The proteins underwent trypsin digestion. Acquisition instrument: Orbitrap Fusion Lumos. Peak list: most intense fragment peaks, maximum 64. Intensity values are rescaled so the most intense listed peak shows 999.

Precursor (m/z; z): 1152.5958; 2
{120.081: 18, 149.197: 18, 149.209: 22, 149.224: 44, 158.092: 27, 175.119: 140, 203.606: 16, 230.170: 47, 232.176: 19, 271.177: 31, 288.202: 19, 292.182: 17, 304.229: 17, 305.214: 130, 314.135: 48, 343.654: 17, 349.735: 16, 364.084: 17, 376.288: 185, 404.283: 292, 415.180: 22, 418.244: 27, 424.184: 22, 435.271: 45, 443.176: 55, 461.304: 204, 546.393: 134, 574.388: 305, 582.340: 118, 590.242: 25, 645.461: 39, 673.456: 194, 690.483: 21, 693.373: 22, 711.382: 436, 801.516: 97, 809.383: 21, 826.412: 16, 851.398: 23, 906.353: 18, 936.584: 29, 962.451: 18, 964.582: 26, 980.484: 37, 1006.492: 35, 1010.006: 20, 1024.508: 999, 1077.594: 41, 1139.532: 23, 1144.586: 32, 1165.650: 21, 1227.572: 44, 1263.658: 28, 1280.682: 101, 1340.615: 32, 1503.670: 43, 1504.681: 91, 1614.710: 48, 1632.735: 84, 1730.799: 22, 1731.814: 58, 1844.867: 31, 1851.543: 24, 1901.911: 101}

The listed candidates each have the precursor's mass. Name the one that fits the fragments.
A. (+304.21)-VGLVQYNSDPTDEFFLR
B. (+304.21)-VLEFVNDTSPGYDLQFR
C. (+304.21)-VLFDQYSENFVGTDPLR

Which one? A, (+304.21)-VGLVQYNSDPTDEFFLR. Counting the matched b and y ions gives 19 for A, 2 for B and 3 for C.

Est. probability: 0.99
Annotated peaks: 120.081: immonium F, 158.092: y1-17, 175.119: y1, 271.177: y2-17, 288.202: y2, 305.214: cleaved tag, 314.135: DPT internal, 376.288: a1, 404.283: b1, 418.244: y3-17, 424.184: EFF internal, 435.271: y3, 443.176: PTDE internal, 461.304: b2, 546.393: a3, 574.388: b3, 582.340: y4, 590.242: PTDEF internal, 645.461: a4, 673.456: b4, 693.373: y5-18, 711.382: y5, 801.516: b5, 809.383: y6-17, 826.412: y6, 936.584: a6, 964.582: b6, 1006.492: y8-18, 1024.508: y8, 1139.532: y9, 1165.650: b8, 1263.658: b9-17, 1280.682: b9, 1340.615: y11, 1503.670: y12, 1614.710: y13-17, 1730.799: y14